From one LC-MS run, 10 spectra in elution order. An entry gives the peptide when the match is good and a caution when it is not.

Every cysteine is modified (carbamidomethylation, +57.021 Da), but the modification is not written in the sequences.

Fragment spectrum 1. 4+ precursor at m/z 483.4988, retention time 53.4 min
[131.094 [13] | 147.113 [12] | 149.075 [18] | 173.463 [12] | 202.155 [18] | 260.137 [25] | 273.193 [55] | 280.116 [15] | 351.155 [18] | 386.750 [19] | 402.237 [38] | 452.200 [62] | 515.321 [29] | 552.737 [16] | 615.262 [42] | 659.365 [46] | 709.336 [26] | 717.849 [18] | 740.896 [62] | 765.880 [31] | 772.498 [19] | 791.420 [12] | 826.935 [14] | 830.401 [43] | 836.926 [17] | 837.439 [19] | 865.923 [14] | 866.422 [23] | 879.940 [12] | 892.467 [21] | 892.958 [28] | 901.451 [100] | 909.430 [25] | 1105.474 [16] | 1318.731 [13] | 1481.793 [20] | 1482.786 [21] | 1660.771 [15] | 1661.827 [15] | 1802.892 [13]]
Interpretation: LAAELNHVQEAMEGYKK (prob. 0.90)
Chemical formula: C84H135N23O27S
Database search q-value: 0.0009
Protein: Keratin, type II cuticular Hb5 (Krt85, Q9Z2T6)
Fragment assignments:
[131.094 [13] z1 | 147.113 [12] y1 | 149.075 [18] unassigned | 173.463 [12] unassigned | 202.155 [18] c2 | 260.137 [25] unassigned | 273.193 [55] c3 | 280.116 [15] unassigned | 351.155 [18] unassigned | 386.750 [19] unassigned | 402.237 [38] c4 | 452.200 [62] unassigned | 515.321 [29] c5 | 552.737 [16] unassigned | 615.262 [42] unassigned | 659.365 [46] unassigned | 709.336 [26] z12^2 | 717.849 [18] unassigned | 740.896 [62] unassigned | 765.880 [31] z13^2 | 772.498 [19] unassigned | 791.420 [12] unassigned | 826.935 [14] unassigned | 830.401 [43] z14^2 | 836.926 [17] unassigned | 837.439 [19] unassigned | 865.923 [14] z15^2 | 866.422 [23] z15^2 M+1 | 879.940 [12] unassigned | 892.467 [21] unassigned | 892.958 [28] unassigned | 901.451 [100] c16^2 | 909.430 [25] unassigned | 1105.474 [16] unassigned | 1318.731 [13] unassigned | 1481.793 [20] unassigned | 1482.786 [21] unassigned | 1660.771 [15] unassigned | 1661.827 [15] unassigned | 1802.892 [13] unassigned]

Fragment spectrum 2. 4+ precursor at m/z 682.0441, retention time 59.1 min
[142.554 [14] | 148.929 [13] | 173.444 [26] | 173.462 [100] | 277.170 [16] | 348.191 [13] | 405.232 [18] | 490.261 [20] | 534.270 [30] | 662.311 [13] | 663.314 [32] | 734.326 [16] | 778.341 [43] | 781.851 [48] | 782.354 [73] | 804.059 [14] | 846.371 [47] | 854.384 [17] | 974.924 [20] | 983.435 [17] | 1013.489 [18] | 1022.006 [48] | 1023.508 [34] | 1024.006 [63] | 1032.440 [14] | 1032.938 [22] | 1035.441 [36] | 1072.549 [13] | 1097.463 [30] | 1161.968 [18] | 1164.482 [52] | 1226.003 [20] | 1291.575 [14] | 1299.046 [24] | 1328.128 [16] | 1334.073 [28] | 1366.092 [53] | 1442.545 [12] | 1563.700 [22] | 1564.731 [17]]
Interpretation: KMQEEDQEEDQVEAEASADEMRK (prob. 0.90)
Chemical formula: C107H173N31O48S2
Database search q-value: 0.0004
Protein: Calcium/calmodulin-dependent protein kinase type IV (Camk4, P08414)
Fragment assignments:
[142.554 [14] unassigned | 148.929 [13] unassigned | 173.444 [26] unassigned | 173.462 [100] unassigned | 277.170 [16] c2 | 348.191 [13] unassigned | 405.232 [18] c3 | 490.261 [20] unassigned | 534.270 [30] c4 | 662.311 [13] z5 | 663.314 [32] c5 | 734.326 [16] unassigned | 778.341 [43] c6 | 781.851 [48] z14^2 | 782.354 [73] z14^2 M+1 | 804.059 [14] unassigned | 846.371 [47] z15^2 | 854.384 [17] unassigned | 974.924 [20] z17^2 | 983.435 [17] unassigned | 1013.489 [18] unassigned | 1022.006 [48] unassigned | 1023.508 [34] unassigned | 1024.006 [63] unassigned | 1032.440 [14] z18^2 | 1032.938 [22] c18^2 | 1035.441 [36] c8 | 1072.549 [13] unassigned | 1097.463 [30] unassigned | 1161.968 [18] unassigned | 1164.482 [52] c9 | 1226.003 [20] unassigned | 1291.575 [14] unassigned | 1299.046 [24] unassigned | 1328.128 [16] unassigned | 1334.073 [28] unassigned | 1366.092 [53] unassigned | 1442.545 [12] unassigned | 1563.700 [22] z14+H | 1564.731 [17] unassigned]

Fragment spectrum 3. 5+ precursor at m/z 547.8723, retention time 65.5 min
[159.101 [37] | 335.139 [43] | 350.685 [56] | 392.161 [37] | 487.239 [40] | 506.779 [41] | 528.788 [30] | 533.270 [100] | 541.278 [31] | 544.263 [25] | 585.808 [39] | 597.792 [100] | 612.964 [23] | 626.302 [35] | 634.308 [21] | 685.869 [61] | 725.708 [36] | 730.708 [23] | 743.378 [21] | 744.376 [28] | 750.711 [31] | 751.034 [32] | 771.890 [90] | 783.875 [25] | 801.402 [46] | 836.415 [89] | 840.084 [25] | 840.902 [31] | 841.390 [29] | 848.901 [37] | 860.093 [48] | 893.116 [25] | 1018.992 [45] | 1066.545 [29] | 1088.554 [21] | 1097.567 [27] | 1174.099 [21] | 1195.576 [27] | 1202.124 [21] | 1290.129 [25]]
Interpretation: MADGAPLAGVRGGLSDGEGPPGGRGEAQR (prob. 0.99)
Chemical formula: C111H183N39O40S
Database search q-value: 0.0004
Protein: Synaptic vesicle glycoprotein 2A (Sv2a, Q9JIS5)
Fragment assignments:
[159.101 [37] z1 | 335.139 [43] c3 | 350.685 [56] z6^2 | 392.161 [37] c4 | 487.239 [40] z4 | 506.779 [41] unassigned | 528.788 [30] c11^2 | 533.270 [100] z11^2 | 541.278 [31] unassigned | 544.263 [25] z5 | 585.808 [39] c13^2 | 597.792 [100] z12^2 | 612.964 [23] z19^3 | 626.302 [35] z13^2 | 634.308 [21] unassigned | 685.869 [61] c15^2 | 725.708 [36] unassigned | 730.708 [23] unassigned | 743.378 [21] c16^2 | 744.376 [28] c8 | 750.711 [31] c25^3 | 751.034 [32] unassigned | 771.890 [90] c17^2 | 783.875 [25] z16^2 | 801.402 [46] c9 | 836.415 [89] c18^2 | 840.084 [25] unassigned | 840.902 [31] z18^2 | 841.390 [29] unassigned | 848.901 [37] unassigned | 860.093 [48] c28^3 | 893.116 [25] unassigned | 1018.992 [45] c23^2 | 1066.545 [29] z11+H | 1088.554 [21] unassigned | 1097.567 [27] unassigned | 1174.099 [21] unassigned | 1195.576 [27] unassigned | 1202.124 [21] unassigned | 1290.129 [25] unassigned]

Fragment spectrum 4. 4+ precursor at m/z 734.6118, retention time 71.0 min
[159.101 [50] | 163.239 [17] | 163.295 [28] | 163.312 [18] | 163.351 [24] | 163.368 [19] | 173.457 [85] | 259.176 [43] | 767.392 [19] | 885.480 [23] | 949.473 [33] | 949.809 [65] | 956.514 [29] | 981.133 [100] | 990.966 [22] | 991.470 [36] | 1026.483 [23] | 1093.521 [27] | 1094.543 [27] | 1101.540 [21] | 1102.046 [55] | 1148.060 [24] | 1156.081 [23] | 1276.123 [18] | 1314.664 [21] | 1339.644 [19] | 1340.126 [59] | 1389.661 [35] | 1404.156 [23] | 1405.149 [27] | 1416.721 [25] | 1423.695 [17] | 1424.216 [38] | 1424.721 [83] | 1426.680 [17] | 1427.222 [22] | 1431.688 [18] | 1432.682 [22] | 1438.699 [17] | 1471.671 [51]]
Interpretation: LQEANAQLAEQTCPHDLEMTPVQRR (prob. 0.60)
Fragment assignments:
[159.101 [50] z1 | 163.239 [17] unassigned | 163.295 [28] unassigned | 163.312 [18] unassigned | 163.351 [24] unassigned | 163.368 [19] unassigned | 173.457 [85] unassigned | 259.176 [43] c2 | 767.392 [19] unassigned | 885.480 [23] c8 | 949.473 [33] unassigned | 949.809 [65] unassigned | 956.514 [29] c9 | 981.133 [100] unassigned | 990.966 [22] z16^2 | 991.470 [36] z16^2 M+1 | 1026.483 [23] z17^2 | 1093.521 [27] unassigned | 1094.543 [27] unassigned | 1101.540 [21] unassigned | 1102.046 [55] unassigned | 1148.060 [24] unassigned | 1156.081 [23] unassigned | 1276.123 [18] unassigned | 1314.664 [21] c12 | 1339.644 [19] z23^2 | 1340.126 [59] unassigned | 1389.661 [35] c24^2 | 1404.156 [23] unassigned | 1405.149 [27] unassigned | 1416.721 [25] unassigned | 1423.695 [17] unassigned | 1424.216 [38] unassigned | 1424.721 [83] unassigned | 1426.680 [17] unassigned | 1427.222 [22] unassigned | 1431.688 [18] unassigned | 1432.682 [22] unassigned | 1438.699 [17] unassigned | 1471.671 [51] unassigned]

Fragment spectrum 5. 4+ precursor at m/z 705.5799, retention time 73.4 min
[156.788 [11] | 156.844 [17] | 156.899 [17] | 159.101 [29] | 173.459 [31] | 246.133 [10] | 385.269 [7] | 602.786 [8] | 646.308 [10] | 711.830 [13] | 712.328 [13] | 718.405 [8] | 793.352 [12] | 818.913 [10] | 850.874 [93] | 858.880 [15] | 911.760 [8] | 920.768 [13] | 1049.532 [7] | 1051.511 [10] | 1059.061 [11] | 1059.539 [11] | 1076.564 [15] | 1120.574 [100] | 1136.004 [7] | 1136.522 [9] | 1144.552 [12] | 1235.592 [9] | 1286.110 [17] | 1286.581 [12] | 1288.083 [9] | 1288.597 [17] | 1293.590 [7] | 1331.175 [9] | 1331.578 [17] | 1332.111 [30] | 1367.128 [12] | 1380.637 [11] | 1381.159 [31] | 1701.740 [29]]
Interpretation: AYLQGVAEDRDYMSDSEVSSTRPSR (prob. 0.90)
Chemical formula: C116H183N35O45S
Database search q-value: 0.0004
Protein: Protein piccolo (Pclo, Q9QYX7)
Fragment assignments:
[156.788 [11] unassigned | 156.844 [17] unassigned | 156.899 [17] unassigned | 159.101 [29] z1 | 173.459 [31] unassigned | 246.133 [10] z2 | 385.269 [7] unassigned | 602.786 [8] z11^2 | 646.308 [10] z12^2 | 711.830 [13] z13^2 | 712.328 [13] z13^2 M+1 | 718.405 [8] unassigned | 793.352 [12] z14^2 | 818.913 [10] unassigned | 850.874 [93] z15^2 | 858.880 [15] unassigned | 911.760 [8] unassigned | 920.768 [13] unassigned | 1049.532 [7] unassigned | 1051.511 [10] unassigned | 1059.061 [11] unassigned | 1059.539 [11] unassigned | 1076.564 [15] unassigned | 1120.574 [100] c10 | 1136.004 [7] z20^2 | 1136.522 [9] unassigned | 1144.552 [12] unassigned | 1235.592 [9] c11 | 1286.110 [17] unassigned | 1286.581 [12] unassigned | 1288.083 [9] c23^2 | 1288.597 [17] unassigned | 1293.590 [7] unassigned | 1331.175 [9] unassigned | 1331.578 [17] unassigned | 1332.111 [30] unassigned | 1367.128 [12] unassigned | 1380.637 [11] unassigned | 1381.159 [31] unassigned | 1701.740 [29] z15+H]

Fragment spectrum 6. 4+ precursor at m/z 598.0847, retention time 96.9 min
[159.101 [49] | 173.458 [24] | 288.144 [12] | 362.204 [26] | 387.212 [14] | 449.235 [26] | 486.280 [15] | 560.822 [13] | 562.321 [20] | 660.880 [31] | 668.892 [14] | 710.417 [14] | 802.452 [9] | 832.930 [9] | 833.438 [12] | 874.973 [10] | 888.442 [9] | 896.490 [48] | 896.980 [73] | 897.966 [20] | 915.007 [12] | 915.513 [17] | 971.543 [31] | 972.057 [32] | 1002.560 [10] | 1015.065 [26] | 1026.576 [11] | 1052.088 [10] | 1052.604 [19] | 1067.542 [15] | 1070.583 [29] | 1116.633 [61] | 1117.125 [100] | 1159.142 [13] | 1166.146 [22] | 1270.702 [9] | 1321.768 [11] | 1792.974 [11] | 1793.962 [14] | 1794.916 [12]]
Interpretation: GSTVSLQPSPVTVHIDRLVVER (prob. 0.99)
Chemical formula: C104H177N31O33
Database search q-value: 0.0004
Protein: Bridge-like lipid transfer protein family member 3B (Bltp3b, A2RSJ4)
Fragment assignments:
[159.101 [49] z1 | 173.458 [24] unassigned | 288.144 [12] z2 | 362.204 [26] c4 | 387.212 [14] z3 | 449.235 [26] c5 | 486.280 [15] z4 | 560.822 [13] z9^2 | 562.321 [20] c6 | 660.880 [31] z11^2 | 668.892 [14] unassigned | 710.417 [14] z12^2 | 802.452 [9] z14^2 | 832.930 [9] unassigned | 833.438 [12] unassigned | 874.973 [10] unassigned | 888.442 [9] unassigned | 896.490 [48] c17^2 | 896.980 [73] unassigned | 897.966 [20] unassigned | 915.007 [12] z16^2 | 915.513 [17] z16^2 M+1 | 971.543 [31] z17^2 | 972.057 [32] unassigned | 1002.560 [10] c19^2 | 1015.065 [26] z18^2 | 1026.576 [11] unassigned | 1052.088 [10] c20^2 | 1052.604 [19] unassigned | 1067.542 [15] unassigned | 1070.583 [29] c11 | 1116.633 [61] c21^2 | 1117.125 [100] c21^2 M+1 | 1159.142 [13] unassigned | 1166.146 [22] unassigned | 1270.702 [9] c13 | 1321.768 [11] z11+H | 1792.974 [11] unassigned | 1793.962 [14] unassigned | 1794.916 [12] unassigned]

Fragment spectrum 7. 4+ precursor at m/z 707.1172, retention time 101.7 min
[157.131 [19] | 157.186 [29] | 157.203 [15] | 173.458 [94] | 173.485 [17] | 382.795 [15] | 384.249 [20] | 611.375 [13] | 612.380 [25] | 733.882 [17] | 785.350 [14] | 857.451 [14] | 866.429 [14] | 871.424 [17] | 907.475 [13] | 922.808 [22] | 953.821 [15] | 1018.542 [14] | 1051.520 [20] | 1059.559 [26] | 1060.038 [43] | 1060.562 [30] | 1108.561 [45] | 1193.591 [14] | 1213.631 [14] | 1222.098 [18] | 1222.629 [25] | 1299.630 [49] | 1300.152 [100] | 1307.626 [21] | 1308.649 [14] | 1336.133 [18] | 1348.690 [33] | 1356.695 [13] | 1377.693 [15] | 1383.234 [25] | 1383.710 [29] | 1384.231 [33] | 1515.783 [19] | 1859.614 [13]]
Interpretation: VLDIPGQGSETVFNIENDRNNLRPK (prob. 0.90)
Chemical formula: C121H197N37O41
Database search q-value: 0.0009
Protein: Serine/threonine-protein kinase N2 (Pkn2, Q8BWW9)
Fragment assignments:
[157.131 [19] unassigned | 157.186 [29] unassigned | 157.203 [15] unassigned | 173.458 [94] unassigned | 173.485 [17] unassigned | 382.795 [15] unassigned | 384.249 [20] z3 | 611.375 [13] z5 | 612.380 [25] c6 | 733.882 [17] z12^2 | 785.350 [14] unassigned | 857.451 [14] unassigned | 866.429 [14] z23^3 | 871.424 [17] unassigned | 907.475 [13] z15^2 | 922.808 [22] unassigned | 953.821 [15] unassigned | 1018.542 [14] unassigned | 1051.520 [20] c19^2 | 1059.559 [26] unassigned | 1060.038 [43] unassigned | 1060.562 [30] unassigned | 1108.561 [45] c20^2 | 1193.591 [14] unassigned | 1213.631 [14] c12 | 1222.098 [18] c22^2 | 1222.629 [25] unassigned | 1299.630 [49] unassigned | 1300.152 [100] c23^2 | 1307.626 [21] unassigned | 1308.649 [14] unassigned | 1336.133 [18] unassigned | 1348.690 [33] c24^2 | 1356.695 [13] unassigned | 1377.693 [15] unassigned | 1383.234 [25] unassigned | 1383.710 [29] unassigned | 1384.231 [33] unassigned | 1515.783 [19] unassigned | 1859.614 [13] unassigned]

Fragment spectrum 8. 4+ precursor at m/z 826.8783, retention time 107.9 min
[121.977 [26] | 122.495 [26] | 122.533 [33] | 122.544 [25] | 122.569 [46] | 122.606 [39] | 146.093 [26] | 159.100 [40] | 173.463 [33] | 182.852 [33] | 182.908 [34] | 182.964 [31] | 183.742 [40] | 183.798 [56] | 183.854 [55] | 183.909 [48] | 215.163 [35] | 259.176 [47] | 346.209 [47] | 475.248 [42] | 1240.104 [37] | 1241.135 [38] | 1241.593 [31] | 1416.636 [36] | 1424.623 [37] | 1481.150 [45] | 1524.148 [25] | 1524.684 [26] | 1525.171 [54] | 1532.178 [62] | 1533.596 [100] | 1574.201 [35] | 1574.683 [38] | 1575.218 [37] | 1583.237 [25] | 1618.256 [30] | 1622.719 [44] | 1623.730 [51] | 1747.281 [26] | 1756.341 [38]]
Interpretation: QLSESESSLEMDDERYFNEMSAQGLRPR (prob. 0.60)
Fragment assignments:
[121.977 [26] unassigned | 122.495 [26] unassigned | 122.533 [33] unassigned | 122.544 [25] unassigned | 122.569 [46] unassigned | 122.606 [39] unassigned | 146.093 [26] c1 | 159.100 [40] z1 | 173.463 [33] unassigned | 182.852 [33] unassigned | 182.908 [34] unassigned | 182.964 [31] unassigned | 183.742 [40] unassigned | 183.798 [56] unassigned | 183.854 [55] unassigned | 183.909 [48] unassigned | 215.163 [35] unassigned | 259.176 [47] c2 | 346.209 [47] c3 | 475.248 [42] c4 | 1240.104 [37] unassigned | 1241.135 [38] unassigned | 1241.593 [31] unassigned | 1416.636 [36] unassigned | 1424.623 [37] unassigned | 1481.150 [45] unassigned | 1524.148 [25] unassigned | 1524.684 [26] unassigned | 1525.171 [54] unassigned | 1532.178 [62] unassigned | 1533.596 [100] unassigned | 1574.201 [35] c27^2 | 1574.683 [38] unassigned | 1575.218 [37] unassigned | 1583.237 [25] unassigned | 1618.256 [30] unassigned | 1622.719 [44] unassigned | 1623.730 [51] unassigned | 1747.281 [26] unassigned | 1756.341 [38] unassigned]

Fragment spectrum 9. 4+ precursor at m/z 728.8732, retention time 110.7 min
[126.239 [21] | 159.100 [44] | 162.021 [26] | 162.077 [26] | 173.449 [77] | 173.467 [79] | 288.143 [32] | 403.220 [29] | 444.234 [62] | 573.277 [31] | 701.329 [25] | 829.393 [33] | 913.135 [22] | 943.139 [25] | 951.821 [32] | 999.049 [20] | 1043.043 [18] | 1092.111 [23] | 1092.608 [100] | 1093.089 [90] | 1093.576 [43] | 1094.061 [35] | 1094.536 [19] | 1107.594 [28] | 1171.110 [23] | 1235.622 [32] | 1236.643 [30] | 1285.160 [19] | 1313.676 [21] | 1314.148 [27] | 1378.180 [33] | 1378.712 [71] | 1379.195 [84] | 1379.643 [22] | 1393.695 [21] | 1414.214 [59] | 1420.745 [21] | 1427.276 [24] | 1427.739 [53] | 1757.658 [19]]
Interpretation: AQAEAQQPVFNTLRDELRGAQEVGER (prob. 0.90)
Chemical formula: C122H198N40O43
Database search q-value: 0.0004
Protein: Plectin (Plec, Q9QXS1)
Fragment assignments:
[126.239 [21] unassigned | 159.100 [44] z1 | 162.021 [26] unassigned | 162.077 [26] unassigned | 173.449 [77] unassigned | 173.467 [79] unassigned | 288.143 [32] z2 | 403.220 [29] unassigned | 444.234 [62] z4 | 573.277 [31] z5 | 701.329 [25] z6 | 829.393 [33] z8 | 913.135 [22] unassigned | 943.139 [25] unassigned | 951.821 [32] unassigned | 999.049 [20] unassigned | 1043.043 [18] c18^2 | 1092.111 [23] unassigned | 1092.608 [100] unassigned | 1093.089 [90] unassigned | 1093.576 [43] unassigned | 1094.061 [35] unassigned | 1094.536 [19] unassigned | 1107.594 [28] unassigned | 1171.110 [23] c21^2 | 1235.622 [32] c22^2 | 1236.643 [30] unassigned | 1285.160 [19] c23^2 | 1313.676 [21] c24^2 | 1314.148 [27] unassigned | 1378.180 [33] c25^2 | 1378.712 [71] unassigned | 1379.195 [84] unassigned | 1379.643 [22] unassigned | 1393.695 [21] unassigned | 1414.214 [59] unassigned | 1420.745 [21] unassigned | 1427.276 [24] unassigned | 1427.739 [53] unassigned | 1757.658 [19] unassigned]

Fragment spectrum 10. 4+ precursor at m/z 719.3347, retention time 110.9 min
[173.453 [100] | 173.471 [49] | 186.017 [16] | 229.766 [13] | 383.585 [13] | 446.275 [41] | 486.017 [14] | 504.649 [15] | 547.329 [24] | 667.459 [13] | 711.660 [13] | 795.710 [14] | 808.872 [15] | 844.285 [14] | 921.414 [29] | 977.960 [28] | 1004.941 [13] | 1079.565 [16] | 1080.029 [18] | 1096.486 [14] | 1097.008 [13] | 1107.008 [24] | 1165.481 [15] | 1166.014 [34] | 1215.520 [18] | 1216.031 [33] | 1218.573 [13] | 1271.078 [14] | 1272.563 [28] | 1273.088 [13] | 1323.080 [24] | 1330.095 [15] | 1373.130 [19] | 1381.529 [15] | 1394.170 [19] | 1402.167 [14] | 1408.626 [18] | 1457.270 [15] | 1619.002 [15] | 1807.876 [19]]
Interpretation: SIELDCWDGDDGMPIIYHGHTLTTK (prob. 0.60)
Fragment assignments:
[173.453 [100] unassigned | 173.471 [49] unassigned | 186.017 [16] unassigned | 229.766 [13] unassigned | 383.585 [13] unassigned | 446.275 [41] z4 | 486.017 [14] unassigned | 504.649 [15] unassigned | 547.329 [24] z5 | 667.459 [13] unassigned | 711.660 [13] unassigned | 795.710 [14] unassigned | 808.872 [15] unassigned | 844.285 [14] unassigned | 921.414 [29] c7 | 977.960 [28] z18^2 | 1004.941 [13] unassigned | 1079.565 [16] unassigned | 1080.029 [18] unassigned | 1096.486 [14] c19^2 | 1097.008 [13] unassigned | 1107.008 [24] unassigned | 1165.481 [15] unassigned | 1166.014 [34] unassigned | 1215.520 [18] c21^2 | 1216.031 [33] c21^2 M+1 | 1218.573 [13] unassigned | 1271.078 [14] unassigned | 1272.563 [28] unassigned | 1273.088 [13] unassigned | 1323.080 [24] unassigned | 1330.095 [15] unassigned | 1373.130 [19] c24^2 | 1381.529 [15] unassigned | 1394.170 [19] unassigned | 1402.167 [14] unassigned | 1408.626 [18] unassigned | 1457.270 [15] unassigned | 1619.002 [15] unassigned | 1807.876 [19] unassigned]

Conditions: Sample source (organism): Mus musculus. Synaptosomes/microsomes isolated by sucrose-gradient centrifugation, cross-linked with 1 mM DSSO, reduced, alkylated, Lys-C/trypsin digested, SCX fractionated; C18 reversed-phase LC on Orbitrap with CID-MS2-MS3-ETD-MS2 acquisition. The protease here was trypsin. Acquisition: ETD on LTQ Orbitrap Elite.